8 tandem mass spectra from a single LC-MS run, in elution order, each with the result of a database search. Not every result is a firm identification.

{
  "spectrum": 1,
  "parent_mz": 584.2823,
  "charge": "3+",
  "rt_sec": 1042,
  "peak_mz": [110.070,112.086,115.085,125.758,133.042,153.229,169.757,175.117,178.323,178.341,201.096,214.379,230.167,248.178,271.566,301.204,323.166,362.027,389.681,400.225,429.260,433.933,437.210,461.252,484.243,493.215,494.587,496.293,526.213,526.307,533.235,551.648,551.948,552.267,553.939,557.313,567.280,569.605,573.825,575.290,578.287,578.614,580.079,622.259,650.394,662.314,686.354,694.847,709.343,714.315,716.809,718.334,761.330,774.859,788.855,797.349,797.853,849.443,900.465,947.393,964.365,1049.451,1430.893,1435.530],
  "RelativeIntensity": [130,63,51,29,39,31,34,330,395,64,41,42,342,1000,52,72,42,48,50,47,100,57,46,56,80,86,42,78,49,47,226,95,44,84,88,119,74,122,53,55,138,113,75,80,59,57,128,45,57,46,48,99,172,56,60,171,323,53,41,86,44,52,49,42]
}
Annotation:
- 112.086: immonium R-NH3
- 133.042: immonium C(cam)
- 175.117: y1
- 230.167: intact tag
- 301.204: b1
- 389.681: y6++
- 429.260: b2
- 493.215: y4
- 533.235: y9++
- 557.313: b3
- 622.259: y5
- 686.354: b4
- 716.809: y12-H2O++
- 761.330: y6-NH3
- 788.855: b12++
- 947.393: y8-NH3
Rank 1: (tmt)-AQQETGEREASC(cam)R (confidence 95%)
Residues the ladder does not order: T5-E7, A10-C12

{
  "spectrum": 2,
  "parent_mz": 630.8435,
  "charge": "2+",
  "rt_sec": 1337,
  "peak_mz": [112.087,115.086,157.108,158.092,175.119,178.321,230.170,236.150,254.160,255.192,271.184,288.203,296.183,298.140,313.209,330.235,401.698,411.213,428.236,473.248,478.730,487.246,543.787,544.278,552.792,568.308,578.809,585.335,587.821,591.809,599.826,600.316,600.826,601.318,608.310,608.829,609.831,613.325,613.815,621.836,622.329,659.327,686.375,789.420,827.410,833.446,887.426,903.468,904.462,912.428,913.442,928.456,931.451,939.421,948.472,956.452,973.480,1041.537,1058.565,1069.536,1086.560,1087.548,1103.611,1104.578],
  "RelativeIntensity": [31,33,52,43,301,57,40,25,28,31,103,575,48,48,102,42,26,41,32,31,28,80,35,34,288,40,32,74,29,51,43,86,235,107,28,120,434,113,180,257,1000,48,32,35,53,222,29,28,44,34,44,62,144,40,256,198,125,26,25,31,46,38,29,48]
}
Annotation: no assignments
Rank 1: not identified

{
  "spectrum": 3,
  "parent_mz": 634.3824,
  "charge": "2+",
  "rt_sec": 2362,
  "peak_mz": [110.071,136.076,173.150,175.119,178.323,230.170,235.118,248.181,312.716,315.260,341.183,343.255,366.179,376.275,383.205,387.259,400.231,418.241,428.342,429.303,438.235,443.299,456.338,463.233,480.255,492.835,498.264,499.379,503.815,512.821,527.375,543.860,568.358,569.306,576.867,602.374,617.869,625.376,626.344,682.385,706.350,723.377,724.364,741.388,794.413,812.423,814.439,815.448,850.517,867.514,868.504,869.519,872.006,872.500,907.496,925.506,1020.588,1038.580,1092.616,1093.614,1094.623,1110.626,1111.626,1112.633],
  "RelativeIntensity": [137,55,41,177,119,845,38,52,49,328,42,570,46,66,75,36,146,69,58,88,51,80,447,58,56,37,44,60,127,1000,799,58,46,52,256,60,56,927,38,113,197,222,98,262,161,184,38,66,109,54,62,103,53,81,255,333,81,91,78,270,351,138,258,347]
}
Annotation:
- 175.119: y1
- 230.170: intact tag
- 315.260: a1
- 343.255: b1
- 428.342: a2
- 456.338: b2
- 499.379: a3
- 527.375: b3
- 625.376: prec-H2O++
- 723.377: y7-H2O
- 724.364: y7-NH3
- 741.388: y7
- 794.413: y8-H2O
- 812.423: y8
- 907.496: y9-H2O
- 925.506: y9
Rank 1: (tmt)-LLAPPSTPSR (confidence 50%)

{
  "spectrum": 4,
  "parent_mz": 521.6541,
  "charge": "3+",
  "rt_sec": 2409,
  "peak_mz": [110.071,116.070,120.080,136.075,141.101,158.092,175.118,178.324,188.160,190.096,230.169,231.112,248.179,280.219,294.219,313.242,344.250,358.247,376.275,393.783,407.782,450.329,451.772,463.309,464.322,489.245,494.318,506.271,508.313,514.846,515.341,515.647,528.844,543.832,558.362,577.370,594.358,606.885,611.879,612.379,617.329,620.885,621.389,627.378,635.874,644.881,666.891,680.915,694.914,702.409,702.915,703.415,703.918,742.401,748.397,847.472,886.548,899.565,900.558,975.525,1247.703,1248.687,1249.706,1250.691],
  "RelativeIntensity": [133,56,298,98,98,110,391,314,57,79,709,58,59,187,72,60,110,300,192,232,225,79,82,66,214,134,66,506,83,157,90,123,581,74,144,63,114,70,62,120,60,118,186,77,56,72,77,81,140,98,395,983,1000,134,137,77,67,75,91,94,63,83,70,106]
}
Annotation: no assignments
Rank 1: no confident match

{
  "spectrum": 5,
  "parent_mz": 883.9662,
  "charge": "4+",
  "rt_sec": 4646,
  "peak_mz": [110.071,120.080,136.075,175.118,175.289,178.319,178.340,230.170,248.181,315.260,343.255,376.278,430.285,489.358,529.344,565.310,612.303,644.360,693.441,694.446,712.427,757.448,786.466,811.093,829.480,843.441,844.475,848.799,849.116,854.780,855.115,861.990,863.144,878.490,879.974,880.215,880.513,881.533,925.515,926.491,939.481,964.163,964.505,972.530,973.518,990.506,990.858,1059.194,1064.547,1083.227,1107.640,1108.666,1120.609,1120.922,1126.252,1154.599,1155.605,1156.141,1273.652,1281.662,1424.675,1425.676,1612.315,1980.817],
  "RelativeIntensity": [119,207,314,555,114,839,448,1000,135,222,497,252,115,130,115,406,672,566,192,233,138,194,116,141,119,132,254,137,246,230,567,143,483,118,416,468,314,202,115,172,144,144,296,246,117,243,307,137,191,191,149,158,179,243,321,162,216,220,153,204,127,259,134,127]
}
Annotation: no assignments
Rank 1: unidentified

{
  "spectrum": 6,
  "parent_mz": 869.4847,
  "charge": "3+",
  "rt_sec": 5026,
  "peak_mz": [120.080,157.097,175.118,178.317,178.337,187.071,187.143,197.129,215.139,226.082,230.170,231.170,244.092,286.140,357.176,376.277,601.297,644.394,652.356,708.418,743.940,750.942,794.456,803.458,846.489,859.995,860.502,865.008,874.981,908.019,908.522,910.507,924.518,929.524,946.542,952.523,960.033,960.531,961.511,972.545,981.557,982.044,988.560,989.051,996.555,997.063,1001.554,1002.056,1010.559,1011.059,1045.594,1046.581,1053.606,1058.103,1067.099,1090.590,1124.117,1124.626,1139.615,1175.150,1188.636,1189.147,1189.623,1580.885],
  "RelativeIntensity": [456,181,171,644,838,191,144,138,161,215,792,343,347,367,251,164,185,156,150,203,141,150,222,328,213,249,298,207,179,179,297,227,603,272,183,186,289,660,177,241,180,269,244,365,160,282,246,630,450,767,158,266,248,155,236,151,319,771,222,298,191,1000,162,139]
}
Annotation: no assignments
Rank 1: no peptide assigned

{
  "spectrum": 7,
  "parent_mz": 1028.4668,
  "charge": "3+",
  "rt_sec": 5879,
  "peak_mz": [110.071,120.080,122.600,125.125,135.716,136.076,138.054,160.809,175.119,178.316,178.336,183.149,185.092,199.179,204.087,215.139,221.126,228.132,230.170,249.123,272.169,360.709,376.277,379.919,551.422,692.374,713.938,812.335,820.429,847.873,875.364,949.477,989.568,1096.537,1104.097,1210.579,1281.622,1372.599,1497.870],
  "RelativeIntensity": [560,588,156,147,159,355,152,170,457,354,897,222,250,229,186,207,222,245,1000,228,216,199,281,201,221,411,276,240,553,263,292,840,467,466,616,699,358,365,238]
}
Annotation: no assignments
Rank 1: not identified

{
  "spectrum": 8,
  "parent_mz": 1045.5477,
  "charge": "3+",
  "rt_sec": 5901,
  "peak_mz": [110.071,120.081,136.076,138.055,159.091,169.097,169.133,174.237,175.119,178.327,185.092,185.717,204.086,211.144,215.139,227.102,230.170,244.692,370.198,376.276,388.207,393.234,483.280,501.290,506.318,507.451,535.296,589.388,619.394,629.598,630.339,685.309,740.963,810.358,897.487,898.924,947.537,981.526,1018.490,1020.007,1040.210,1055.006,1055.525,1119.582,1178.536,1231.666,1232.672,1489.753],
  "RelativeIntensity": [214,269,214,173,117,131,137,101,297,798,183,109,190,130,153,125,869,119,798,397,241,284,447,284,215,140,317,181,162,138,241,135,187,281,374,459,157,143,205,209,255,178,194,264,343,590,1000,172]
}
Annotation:
- 120.081: immonium F
- 136.076: immonium Y
- 175.119: y1
- 230.170: intact tag
- 393.234: b1
- 506.318: b2
- 535.296: y4
- 740.963: b8++
- 810.358: y6
- 897.487: b5
- 1119.582: y17++
- 1178.536: y10
Rank 1: (tmt)-YLIYDIIK(tmt)FNSQPVGDC(cam)DFNVR (confidence 90%)
Residues the ladder does not order: I3-D5, I6-K8, F9-Q12, P13-D16, C17-D18, F19-V21

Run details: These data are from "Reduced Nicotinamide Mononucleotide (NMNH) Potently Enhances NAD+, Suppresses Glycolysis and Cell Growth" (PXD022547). Sample origin: Homo sapiens. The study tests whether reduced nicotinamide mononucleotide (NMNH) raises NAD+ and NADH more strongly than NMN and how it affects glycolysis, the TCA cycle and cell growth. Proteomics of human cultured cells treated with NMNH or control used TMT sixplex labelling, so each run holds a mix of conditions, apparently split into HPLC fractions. Proteins extracted in 8 M urea, reduced, alkylated, trypsin digested 14 h, TMT sixplex labelled, pooled, desalted, HPLC fractionated; nano-LC-MS/MS on Orbitrap Fusion Lumos in data-dependent acquisition. Recorded for this sample: material: cultured cells. Digestion protease: trypsin. Mass spectrometer Orbitrap Fusion Lumos, fragmentation HCD.